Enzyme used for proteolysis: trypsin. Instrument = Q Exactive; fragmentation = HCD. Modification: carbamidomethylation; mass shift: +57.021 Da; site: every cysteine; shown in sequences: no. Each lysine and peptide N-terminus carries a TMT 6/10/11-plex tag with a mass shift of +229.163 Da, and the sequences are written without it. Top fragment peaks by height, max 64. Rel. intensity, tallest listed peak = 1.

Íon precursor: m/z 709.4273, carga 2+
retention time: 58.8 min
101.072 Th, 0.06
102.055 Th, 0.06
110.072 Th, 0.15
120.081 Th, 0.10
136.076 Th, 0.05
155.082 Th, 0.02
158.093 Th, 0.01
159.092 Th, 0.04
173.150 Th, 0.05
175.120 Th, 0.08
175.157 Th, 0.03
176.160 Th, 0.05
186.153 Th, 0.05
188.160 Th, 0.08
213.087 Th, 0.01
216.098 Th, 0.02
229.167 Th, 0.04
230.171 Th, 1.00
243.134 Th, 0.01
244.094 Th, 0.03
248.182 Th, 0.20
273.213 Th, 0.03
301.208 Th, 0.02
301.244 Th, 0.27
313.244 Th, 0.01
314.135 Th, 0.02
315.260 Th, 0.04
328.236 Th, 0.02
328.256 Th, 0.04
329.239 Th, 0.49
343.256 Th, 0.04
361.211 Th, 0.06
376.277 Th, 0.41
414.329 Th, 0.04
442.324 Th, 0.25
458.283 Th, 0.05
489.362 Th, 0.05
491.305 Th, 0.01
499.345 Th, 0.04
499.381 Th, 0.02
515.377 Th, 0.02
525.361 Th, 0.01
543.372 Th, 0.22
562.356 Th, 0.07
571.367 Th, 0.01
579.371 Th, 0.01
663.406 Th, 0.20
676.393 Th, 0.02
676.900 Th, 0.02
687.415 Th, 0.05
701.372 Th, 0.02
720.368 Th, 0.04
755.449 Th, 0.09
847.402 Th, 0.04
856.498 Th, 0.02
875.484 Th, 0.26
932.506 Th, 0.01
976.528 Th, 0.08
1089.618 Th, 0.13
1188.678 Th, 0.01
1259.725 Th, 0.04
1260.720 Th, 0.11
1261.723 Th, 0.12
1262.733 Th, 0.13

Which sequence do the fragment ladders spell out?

The precursor at m/z 709.4273, charge 2+, has a neutral mass of 1416.840 Da.

For the y series, read from the C-terminus and start from water plus a proton (19.018):
y1 376.277: +357.259 = K(+229.16)
y2 562.356: +186.079 = W
y3 663.406: +101.050 = T
y5 875.484: +212.078 = a gap that could be D + P
y6 976.528: +101.044 = T
y7 1089.618: +113.090 = L/I
Mass difference, last y ion to MH+: 328.23 = V with the terminal +229.16

From a start of one proton (1.007), the b ions read from the N-terminal end:
b1 329.239: +328.232 = V with the terminal +229.16
b2 442.324: +113.085 = L/I
b3 543.372: +101.048 = T
b5 755.449: +212.077 = a gap that could be D + P
b6 856.498: +101.049 = T
Interval from the last b ion to the full peptide (MH+ less H2O): 543.34 = a gap that could be K(+229.16) + W

Partial sequence: VLT<212.077>TWK. L = Leu or Ile.

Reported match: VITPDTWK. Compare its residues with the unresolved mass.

- PD: calculated 212.080, observed 212.077
The whole peptide comes to 1416.838 Da, against 1416.840 measured.

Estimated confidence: 99%
Peak identities: 376.28: y1; 562.36: y2; 663.41: y3; 875.48: y5; 976.53: y6; 1089.62: y7; 329.24: b1; 442.32: b2; 543.37: b3; 755.45: b5; 856.50: b6; 525.36: b3-H2O; 301.24: a1; 414.33: a2; 515.38: a3; 213.09: internal PD; 314.14: internal TPD; 159.09: imm. W; 230.17: intact tag